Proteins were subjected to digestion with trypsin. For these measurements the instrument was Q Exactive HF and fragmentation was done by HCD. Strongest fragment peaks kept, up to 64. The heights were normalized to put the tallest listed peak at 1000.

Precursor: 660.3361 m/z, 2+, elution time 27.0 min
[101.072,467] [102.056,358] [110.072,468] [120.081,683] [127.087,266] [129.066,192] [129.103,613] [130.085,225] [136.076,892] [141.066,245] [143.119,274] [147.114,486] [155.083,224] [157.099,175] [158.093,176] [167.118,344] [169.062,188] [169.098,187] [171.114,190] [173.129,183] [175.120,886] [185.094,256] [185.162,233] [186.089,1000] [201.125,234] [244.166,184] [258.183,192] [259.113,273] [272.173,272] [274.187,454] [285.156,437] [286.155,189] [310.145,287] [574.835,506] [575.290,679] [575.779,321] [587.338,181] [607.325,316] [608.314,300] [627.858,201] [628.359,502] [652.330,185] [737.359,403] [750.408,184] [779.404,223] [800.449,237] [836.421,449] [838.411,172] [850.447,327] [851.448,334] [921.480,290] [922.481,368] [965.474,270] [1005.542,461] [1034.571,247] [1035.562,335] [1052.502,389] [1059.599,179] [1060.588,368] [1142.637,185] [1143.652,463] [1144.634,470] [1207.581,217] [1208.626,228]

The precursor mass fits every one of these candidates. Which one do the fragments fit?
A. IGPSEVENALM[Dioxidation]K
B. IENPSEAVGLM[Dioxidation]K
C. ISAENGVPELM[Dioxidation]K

A; IGPSEVENALM[Dioxidation]K.

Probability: 90%
Fragment annotation:
102.056,imm(E)
129.103,y1-H2O+
130.085,y1-NH3+
143.119,a2+
147.114,y1+
171.114,b2+
310.145,y2+
575.290,y10++
608.314,y5+
737.359,y6+
836.421,y7+
965.474,y8+
1052.502,y9+